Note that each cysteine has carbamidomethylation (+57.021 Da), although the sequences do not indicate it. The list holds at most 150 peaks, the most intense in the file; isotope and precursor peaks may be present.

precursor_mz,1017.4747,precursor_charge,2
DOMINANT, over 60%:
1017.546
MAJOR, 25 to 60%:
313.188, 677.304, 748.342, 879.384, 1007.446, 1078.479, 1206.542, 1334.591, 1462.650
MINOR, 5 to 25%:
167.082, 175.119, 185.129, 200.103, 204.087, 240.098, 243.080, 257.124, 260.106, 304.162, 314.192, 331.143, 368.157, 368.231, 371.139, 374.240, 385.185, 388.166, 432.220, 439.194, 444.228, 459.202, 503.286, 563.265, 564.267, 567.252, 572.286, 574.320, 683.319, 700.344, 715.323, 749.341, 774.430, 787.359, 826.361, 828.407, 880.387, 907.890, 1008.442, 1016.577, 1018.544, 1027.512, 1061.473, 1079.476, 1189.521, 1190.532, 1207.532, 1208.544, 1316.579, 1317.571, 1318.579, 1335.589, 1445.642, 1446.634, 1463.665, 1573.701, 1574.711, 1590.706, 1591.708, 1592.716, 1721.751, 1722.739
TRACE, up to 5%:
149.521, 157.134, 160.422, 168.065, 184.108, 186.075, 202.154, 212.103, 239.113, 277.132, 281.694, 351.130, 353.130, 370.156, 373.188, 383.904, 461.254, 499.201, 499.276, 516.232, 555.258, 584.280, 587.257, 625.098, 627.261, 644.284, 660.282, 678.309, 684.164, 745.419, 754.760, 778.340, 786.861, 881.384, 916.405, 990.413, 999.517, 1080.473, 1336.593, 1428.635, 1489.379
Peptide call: IAQMQQQQAQMANMQER
ID confidence: 99%
Molecular formula: C80H136N28O28S3; Calculated mass: 2032.9241 Da; Intensity explained: 66%; Bond coverage: 15 of 16; Observed mass: 2032.935 Da
Peak labels: 157.13 a2, 175.12 y1, 185.13 b2, 200.10 internal AQ, 257.12 internal QQ, 260.11 internal QM, 304.16 y2, 313.19 b3, 314.19 b3+i, 331.14 internal AQM, 385.19 internal QQQ, 388.17 internal QMQ, 432.22 y3, 444.23 b4, 459.20 internal AQMQ, 555.26 b5-NH3, 563.27 y4, 564.27 y4+i, 572.29 b5, 660.28 y5-NH3, 677.30 y5, 678.31 y5+i, 683.32 b6-NH3, 700.34 b6, 748.34 y6, 749.34 y6+i, 786.86 y13-H2O^2, 787.36 y13-NH3^2, 828.41 b7, 879.38 y7, 880.39 y7+i, 881.38 y7+2i, 916.41 y15-H2O^2, 990.41 y8-NH3, 1007.45 y8, 1008.44 y8+i, 1027.51 b9, 1078.48 y9, 1079.48 y9+i, 1080.47 y9+2i, 1189.52 y10-NH3, 1190.53 y10-NH3+i, 1206.54 y10, 1316.58 y11-H2O, 1317.57 y11-NH3, 1318.58 y11-NH3+i, 1334.59 y11, 1335.59 y11+i, 1336.59 y11+2i, 1445.64 y12-NH3, 1446.63 y12-NH3+i, 1462.65 y12, 1463.67 y12+i, 1573.70 y13-NH3, 1574.71 y13-NH3+i, 1590.71 y13, 1591.71 y13+i, 1592.72 y13+2i, 1721.75 y14

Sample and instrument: Digestion protease: trypsin. The fragmentation method was HCD.